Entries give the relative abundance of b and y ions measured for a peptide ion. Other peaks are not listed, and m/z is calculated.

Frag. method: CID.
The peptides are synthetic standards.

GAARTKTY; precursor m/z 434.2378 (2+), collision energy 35
- {129.066, 1} b2
- {182.081, 18} y1
- {283.129, 34} y2
- {293.177, 2} b6(2+)
- {334.690, 10} y5(2+)
- {343.701, 72} b7(2+)
- {356.204, 6} b4
- {370.208, 7} y6(2+)
- {405.727, 3} y7(2+)
- {411.224, 8} y3
- {457.252, 4} b5
- {512.271, 3} y4
- {585.347, 100} b6
- {668.373, 8} y5
- {686.394, 9} b7
- {739.410, 6} y6

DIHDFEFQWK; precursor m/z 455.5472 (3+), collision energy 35
- {147.113, 2} y1
- {229.118, 3} b2
- {231.129, 2} y3(2+)
- {241.106, 1} b4(2+)
- {304.663, 44} y4(2+)
- {314.640, 7} b5(2+)
- {333.192, 16} y2
- {366.177, 3} b3
- {369.184, 3} y5(2+)
- {379.161, 56} b6(2+)
- {442.719, 28} y6(2+)
- {461.251, 13} y3
- {481.204, 12} b4
- {516.725, 12} b8(2+)
- {568.762, 17} y8(2+)
- {608.319, 100} y4
- {609.764, 35} b9(2+)
- {628.273, 18} b5
- {737.362, 7} y5
- {757.315, 31} b6
- {904.384, 2} b7
- {1032.442, 1} b8

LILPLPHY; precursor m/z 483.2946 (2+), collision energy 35
- {227.175, 57} b2
- {313.668, 3} y5(2+)
- {340.259, 41} b3
- {370.211, 44} y6(2+)
- {416.193, 3} y3
- {529.277, 1} y4
- {550.396, 1} b5
- {626.330, 100} y5
- {739.414, 66} y6

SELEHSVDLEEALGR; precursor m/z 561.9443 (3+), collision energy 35
- {175.119, 3} y1
- {208.634, 3} y4(2+)
- {217.082, 11} b2
- {232.140, 46} y2
- {273.156, 7} y5(2+)
- {298.637, 5} b5(2+)
- {330.166, 2} b3
- {337.677, 10} y6(2+)
- {342.153, 2} b6(2+)
- {345.224, 60} y3
- {391.688, 11} b7(2+)
- {394.219, 16} y7(2+)
- {416.262, 80} y4
- {449.201, 19} b8(2+)
- {451.733, 13} y8(2+)
- {459.209, 3} b4
- {501.267, 1} y9(2+)
- {505.743, 63} b9(2+)
- {545.304, 100} y5
- {570.264, 12} b10(2+)
- {596.267, 3} b5
- {613.312, 8} y11(2+)
- {634.786, 94} b11(2+)
- {670.304, 97} b12(2+)
- {674.347, 46} y6
- {677.833, 17} y12(2+)
- {726.846, 82} b13(2+)
- {734.376, 31} y13(2+)
- {755.357, 12} b14(2+)
- {782.368, 21} b7
- {787.431, 6} y7
- {798.897, 3} y14(2+)
- {897.395, 23} b8
- {902.458, 8} y8
- {1010.479, 21} b9
- {1139.521, 7} b10

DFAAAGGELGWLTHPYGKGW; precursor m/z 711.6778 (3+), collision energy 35
- {263.103, 9} b2
- {334.140, 24} b3
- {405.177, 18} b4
- {473.233, 3} y8(2+)
- {476.214, 26} b5
- {533.235, 9} b6
- {622.814, 21} y10(2+)
- {651.325, 15} y11(2+)
- {719.299, 3} b8
- {772.388, 6} y13(2+)
- {800.899, 29} y14(2+)
- {832.384, 15} b9
- {864.928, 82} y16(2+)
- {889.405, 6} b10
- {900.447, 53} y17(2+)
- {936.457, 100} b18(2+)
- {1075.484, 3} b11
- {1289.616, 3} b13